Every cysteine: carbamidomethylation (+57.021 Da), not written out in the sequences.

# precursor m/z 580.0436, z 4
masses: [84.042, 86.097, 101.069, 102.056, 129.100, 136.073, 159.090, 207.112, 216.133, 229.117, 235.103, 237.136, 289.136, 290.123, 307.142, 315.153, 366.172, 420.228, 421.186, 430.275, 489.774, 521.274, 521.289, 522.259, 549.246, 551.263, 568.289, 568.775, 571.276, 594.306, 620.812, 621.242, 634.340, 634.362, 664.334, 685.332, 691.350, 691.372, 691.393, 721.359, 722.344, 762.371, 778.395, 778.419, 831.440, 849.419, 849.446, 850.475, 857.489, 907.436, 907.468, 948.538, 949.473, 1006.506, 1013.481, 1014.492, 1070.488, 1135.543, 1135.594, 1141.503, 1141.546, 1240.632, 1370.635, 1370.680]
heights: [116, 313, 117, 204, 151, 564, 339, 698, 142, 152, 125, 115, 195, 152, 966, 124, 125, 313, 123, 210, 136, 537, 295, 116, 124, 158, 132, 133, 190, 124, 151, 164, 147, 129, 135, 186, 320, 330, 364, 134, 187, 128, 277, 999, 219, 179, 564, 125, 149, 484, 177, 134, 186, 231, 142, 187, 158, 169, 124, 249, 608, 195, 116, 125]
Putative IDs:
* AYWQVHLDQVEVASGLTLCK [0.99]
Modifications: only the fixed ones | Elemental formula: C104H161N27O31S | Calculated monoisotopic mass: 2316.1573 Da | Error: -5.2 ppm | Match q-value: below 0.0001 | Protein's organism: Homo sapiens | Precursor neutral mass: 2316.145 Da
Peak labels: 86.10 -> imm(L/I); 102.06 -> imm(E); 136.07 -> imm(Y); 159.09 -> imm(W); 207.11 -> a2; 229.12 -> internal LD; 235.10 -> b2; 237.14 -> internal VH; 289.14 -> y2-H2O; 307.14 -> y2; 420.23 -> y3; 421.19 -> b3; 521.27 -> y4; 549.25 -> b4; 571.28 -> b9++; 620.81 -> b10++; 634.36 -> y5; 685.33 -> b11++; 691.37 -> y6; 778.42 -> y7; 831.44 -> y8-H2O; 849.45 -> y8; 949.47 -> b17++; 1013.48 -> b8; 1141.55 -> b9; 1240.63 -> b10

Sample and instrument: The sample was sourced from Homo sapiens. For digestion, trypsin was used. The instrument was TripleTOF 5600.